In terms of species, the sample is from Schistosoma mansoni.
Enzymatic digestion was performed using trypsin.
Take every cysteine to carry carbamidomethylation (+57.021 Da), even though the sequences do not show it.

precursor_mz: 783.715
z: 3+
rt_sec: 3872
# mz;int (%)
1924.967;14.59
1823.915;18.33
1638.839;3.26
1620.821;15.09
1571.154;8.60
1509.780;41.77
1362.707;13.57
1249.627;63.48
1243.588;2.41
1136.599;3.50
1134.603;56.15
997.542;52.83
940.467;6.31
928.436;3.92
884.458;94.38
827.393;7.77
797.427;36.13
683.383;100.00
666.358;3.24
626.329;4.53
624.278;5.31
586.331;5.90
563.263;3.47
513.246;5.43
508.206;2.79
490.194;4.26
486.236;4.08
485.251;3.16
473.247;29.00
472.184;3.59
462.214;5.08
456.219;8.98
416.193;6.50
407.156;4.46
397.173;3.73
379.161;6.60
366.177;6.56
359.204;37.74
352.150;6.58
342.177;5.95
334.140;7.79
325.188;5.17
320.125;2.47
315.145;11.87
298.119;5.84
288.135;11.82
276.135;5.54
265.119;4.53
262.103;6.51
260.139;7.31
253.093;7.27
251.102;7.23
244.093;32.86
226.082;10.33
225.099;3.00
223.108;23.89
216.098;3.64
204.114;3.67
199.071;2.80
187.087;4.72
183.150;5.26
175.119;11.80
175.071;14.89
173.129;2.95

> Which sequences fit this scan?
{"SSSYTWQFIDHLSNPINPSR": "99%"}

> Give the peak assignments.
b2+	175.071
y1+	175.119
internal SY-CO	223.108
internal DH-CO	225.099
b3-H2O+	244.093
internal SY	251.102
internal DH	253.093
internal TW-CO	260.139
b3+	262.103
internal YT	265.119
internal QF	276.135
internal TW	288.135
internal WQ	315.145
internal NPI	325.188
internal SYT-H2O	334.140
y3-NH3+	342.177
internal SYT	352.150
y3+	359.204
internal IDH	366.177
b4-H2O+	407.156
internal TWQ	416.193
y4-NH3+	456.219
internal WQF	462.214
y4+	473.247
b5-H2O+	508.206
internal FIDH	513.246
internal TWQF	563.263
y5+	586.331
y6-NH3+	666.358
y6+	683.383
y7+	797.427
y8+	884.458
y9+	997.542
y10+	1134.603
y11+	1249.627
y12+	1362.707
y13+	1509.780
y14-NH3+	1620.821
y15+	1823.915
y16+	1924.967

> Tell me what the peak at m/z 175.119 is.
The ion y1+ gives the peak at m/z 175.119; it corresponds to the last residue (R), charge 1+.